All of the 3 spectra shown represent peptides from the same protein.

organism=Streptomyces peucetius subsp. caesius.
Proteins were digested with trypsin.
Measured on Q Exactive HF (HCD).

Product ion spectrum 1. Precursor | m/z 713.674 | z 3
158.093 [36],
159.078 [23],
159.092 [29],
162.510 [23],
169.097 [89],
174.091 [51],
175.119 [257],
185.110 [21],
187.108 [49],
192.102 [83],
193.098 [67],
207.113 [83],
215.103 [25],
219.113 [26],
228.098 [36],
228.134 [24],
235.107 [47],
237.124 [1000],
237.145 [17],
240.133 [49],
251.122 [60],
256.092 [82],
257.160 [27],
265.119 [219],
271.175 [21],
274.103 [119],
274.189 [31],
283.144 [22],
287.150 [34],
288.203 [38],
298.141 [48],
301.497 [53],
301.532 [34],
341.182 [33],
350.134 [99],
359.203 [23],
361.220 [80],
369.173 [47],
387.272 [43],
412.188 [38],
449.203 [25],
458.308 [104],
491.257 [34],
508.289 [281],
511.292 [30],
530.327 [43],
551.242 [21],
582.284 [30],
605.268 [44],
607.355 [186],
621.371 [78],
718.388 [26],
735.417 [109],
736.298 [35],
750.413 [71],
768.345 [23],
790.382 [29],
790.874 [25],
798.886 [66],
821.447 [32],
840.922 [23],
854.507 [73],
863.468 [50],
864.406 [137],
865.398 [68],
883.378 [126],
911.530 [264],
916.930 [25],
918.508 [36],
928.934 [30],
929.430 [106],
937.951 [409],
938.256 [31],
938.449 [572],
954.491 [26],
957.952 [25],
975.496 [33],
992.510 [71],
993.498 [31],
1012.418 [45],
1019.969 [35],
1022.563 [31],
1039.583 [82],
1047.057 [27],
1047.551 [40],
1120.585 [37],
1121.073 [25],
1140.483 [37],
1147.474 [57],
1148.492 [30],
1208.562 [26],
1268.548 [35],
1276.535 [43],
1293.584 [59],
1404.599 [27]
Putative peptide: TYFMFRGEN[Deamidated]EQQVFSVR (strong, 95%)
Ions assigned: 175.119: y1, 274.189: y2, 361.220: y3, 508.289: y4, 607.355: y5, 735.417: y6, 863.468: y7, 992.510: y8, 798.886: y13^2+, 864.406: y14^2+, 937.951: y15^2+, 265.119: b2, 412.188: b3, 1147.474: b9, 1276.535: b10, 1404.599: b11, 158.093: y1-NH3, 257.160: y2-NH3, 491.257: y4-NH3, 718.388: y6-NH3, 359.203: y6-H2O^2+, 975.496: y8-NH3, 790.382: y13-NH3^2+, 928.934: y15-H2O^2+, 929.430: y15-NH3^2+, 237.124: a2, 169.097: SV-H2O internal, 187.108: SV internal, 207.113: FS-CO internal, 228.134: QV internal, 235.107: FS internal, 582.284: FMFR internal, 938.449: y15^2+ M+1

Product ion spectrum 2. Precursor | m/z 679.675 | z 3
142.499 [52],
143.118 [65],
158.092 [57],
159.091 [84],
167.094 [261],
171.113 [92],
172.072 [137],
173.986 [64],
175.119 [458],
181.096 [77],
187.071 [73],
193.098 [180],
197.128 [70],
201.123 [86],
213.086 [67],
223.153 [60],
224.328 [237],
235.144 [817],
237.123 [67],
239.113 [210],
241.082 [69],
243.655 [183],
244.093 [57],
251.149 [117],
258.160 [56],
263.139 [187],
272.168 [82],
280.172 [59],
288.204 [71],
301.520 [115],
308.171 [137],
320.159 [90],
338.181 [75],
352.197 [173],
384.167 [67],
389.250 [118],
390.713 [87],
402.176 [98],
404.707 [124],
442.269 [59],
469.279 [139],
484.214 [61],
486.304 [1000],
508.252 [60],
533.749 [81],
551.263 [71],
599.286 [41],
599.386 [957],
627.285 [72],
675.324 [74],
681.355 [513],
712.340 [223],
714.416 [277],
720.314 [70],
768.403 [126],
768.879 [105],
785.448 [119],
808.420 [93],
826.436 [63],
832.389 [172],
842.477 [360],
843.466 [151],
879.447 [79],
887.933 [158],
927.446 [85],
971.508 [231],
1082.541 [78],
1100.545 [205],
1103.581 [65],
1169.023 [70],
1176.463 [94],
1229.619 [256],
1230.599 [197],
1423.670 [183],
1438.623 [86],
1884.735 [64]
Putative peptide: VYTHLH[Carbamidomethyl]EEEGADLPTIR (strong, 90%)
Ions assigned: 175.119: y1, 288.204: y2, 389.250: y3, 486.304: y4, 243.655: y4^2+, 599.386: y5, 714.416: y6, 785.448: y7, 842.477: y8, 971.508: y9, 1100.545: y10, 1229.619: y11, 1423.670: y12, 712.340: y12^2+, 768.879: y13^2+, 887.933: y15^2+, 263.139: b2, 808.420: b6, 404.707: b6^2+, 533.749: b8^2+, 1438.623: b12, 158.092: y1-NH3, 469.279: y4-NH3, 1082.541: y10-H2O, 235.144: a2, 187.071: EG internal, 223.153: HL-CO internal, 239.113: TH internal, 244.093: GAD internal, 251.149: HL internal, 308.171: LH[Carbamidomethyl] internal, 352.197: THL internal, 384.167: YTH-H2O internal, 402.176: YTH internal

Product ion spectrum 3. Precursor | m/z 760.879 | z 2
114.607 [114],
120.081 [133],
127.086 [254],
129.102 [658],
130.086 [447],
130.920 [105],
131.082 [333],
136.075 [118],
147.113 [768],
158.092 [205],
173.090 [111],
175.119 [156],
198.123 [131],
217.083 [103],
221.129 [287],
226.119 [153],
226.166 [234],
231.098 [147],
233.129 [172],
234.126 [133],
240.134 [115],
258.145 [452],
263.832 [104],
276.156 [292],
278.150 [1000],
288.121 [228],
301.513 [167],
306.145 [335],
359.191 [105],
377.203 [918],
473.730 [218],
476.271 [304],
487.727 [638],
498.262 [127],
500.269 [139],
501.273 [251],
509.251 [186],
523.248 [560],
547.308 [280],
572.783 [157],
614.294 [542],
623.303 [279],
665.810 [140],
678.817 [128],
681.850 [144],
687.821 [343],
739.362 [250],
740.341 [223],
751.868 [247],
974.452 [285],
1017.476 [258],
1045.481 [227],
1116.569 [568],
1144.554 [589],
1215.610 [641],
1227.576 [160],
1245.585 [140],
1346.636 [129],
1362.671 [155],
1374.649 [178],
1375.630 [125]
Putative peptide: [Carbamidomethyl]-TFYDRPHAVTEK (strong, 85%)
Ions assigned: 147.113: y1, 276.156: y2, 377.203: y3, 476.271: y4, 547.308: y5, 1215.610: y10, 1362.671: y11, 681.850: y11^2+, 306.145: b2, 740.341: b5, 974.452: b7, 487.727: b7^2+, 1045.481: b8, 523.248: b8^2+, 1144.554: b9, 572.783: b9^2+, 1245.585: b10, 623.303: b10^2+, 1374.649: b11, 687.821: b11^2+, 129.102: y1-H2O, 130.086: y1-NH3, 258.145: y2-H2O, 359.191: y3-H2O, 1227.576: b10-H2O, 614.294: b10-H2O^2+, 678.817: b11-H2O^2+, 131.082: a1, 278.150: a2, 751.868: precursor-H2O^2+, 231.098: TE internal, 120.081: imm. F, 136.075: imm. Y

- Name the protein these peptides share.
  YbjN domain-containing protein (OGH68_19580, A0ABY6I9Q7).

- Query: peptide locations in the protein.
  TYFMFRGENEQQVFSVR (62-78), TFYDRPHAVTEK (79-90), VYTHLHEEEGADLPTIR (109-125).

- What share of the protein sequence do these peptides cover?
  A total of 46 of 179 residues (26%).